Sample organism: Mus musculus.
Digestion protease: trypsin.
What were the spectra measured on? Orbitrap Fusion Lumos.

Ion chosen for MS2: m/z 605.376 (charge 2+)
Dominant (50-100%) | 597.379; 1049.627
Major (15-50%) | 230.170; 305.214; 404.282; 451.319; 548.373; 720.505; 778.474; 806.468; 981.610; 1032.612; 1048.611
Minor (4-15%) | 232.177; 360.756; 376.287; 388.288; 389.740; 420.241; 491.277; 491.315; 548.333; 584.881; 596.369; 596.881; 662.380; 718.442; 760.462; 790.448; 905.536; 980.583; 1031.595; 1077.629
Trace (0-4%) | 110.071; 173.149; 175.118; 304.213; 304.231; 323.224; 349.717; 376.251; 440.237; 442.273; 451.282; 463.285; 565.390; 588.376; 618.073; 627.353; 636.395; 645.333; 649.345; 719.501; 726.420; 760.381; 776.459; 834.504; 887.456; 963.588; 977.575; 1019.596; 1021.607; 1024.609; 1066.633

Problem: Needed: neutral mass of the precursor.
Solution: 1208.737 Da, i.e. (m/z − 1.00728) × 2.

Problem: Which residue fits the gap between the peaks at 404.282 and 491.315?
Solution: The residue mass of serine (S) is 87.032, which matches the gap of 87.033.

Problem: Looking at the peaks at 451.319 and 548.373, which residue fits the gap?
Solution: Delta = 97.054; match: proline (P) (residue mass 97.053).

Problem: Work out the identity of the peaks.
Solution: y6 at 806.468; b1 at 404.282; cleaved tag at 305.214; y1 at 451.319; y2 at 548.373; a1 at 376.287; b5 at 662.380; b2 at 491.315; precursor-H2O++ at 596.369; b3 at 548.333

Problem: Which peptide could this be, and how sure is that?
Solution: [+304.2071]-VSGGGPK[+304.2071]
Confidence: 90%

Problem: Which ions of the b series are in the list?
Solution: b1, b2, b3 and b5.

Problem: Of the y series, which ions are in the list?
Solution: y1, y2 and y6.

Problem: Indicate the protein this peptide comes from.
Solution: Unconventional myosin-Ie (Myo1e, E9Q634), residues 132 to 138.

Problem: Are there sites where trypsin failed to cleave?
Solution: Zero.